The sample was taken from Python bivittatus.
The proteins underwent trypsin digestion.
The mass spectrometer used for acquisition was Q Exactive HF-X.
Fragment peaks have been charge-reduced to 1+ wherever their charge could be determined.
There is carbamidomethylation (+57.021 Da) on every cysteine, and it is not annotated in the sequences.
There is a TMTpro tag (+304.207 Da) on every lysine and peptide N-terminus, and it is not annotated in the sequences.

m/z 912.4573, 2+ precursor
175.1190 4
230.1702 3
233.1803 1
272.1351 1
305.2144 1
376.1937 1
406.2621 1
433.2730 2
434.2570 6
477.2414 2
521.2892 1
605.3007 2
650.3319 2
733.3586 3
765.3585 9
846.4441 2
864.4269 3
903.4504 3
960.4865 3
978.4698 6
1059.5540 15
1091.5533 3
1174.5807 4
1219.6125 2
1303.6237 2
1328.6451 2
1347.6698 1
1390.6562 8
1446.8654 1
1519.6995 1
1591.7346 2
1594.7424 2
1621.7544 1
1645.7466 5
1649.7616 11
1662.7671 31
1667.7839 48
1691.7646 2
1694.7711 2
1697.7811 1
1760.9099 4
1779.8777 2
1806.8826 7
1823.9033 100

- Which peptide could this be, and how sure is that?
  ESEDVNIQQTSNR (confident, 99%)

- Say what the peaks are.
  m/z 1823.9033: parent
m/z 1059.5540: y9
m/z 765.3585: b4
m/z 1390.6562: y12
m/z 978.4698: b6
m/z 434.2570: b1
m/z 175.1190: y1
m/z 1174.5807: y10
m/z 1091.5533: b7
m/z 960.4865: y8
m/z 864.4269: b5
m/z 903.4504: parent-H2O++
m/z 733.3586: y6
m/z 1219.6125: b8
m/z 477.2414: y4
m/z 846.4441: y7
m/z 1303.6237: y11
m/z 605.3007: y5
m/z 650.3319: b3
m/z 305.2144: whole tag
m/z 376.1937: y3
m/z 1347.6698: b9
m/z 521.2892: b2
m/z 406.2621: a1
m/z 272.1351: y2-NH3

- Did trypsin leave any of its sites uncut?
  None.

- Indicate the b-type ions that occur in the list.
  b1, b2, b3, b4, b5, b6, b7, b8 and b9.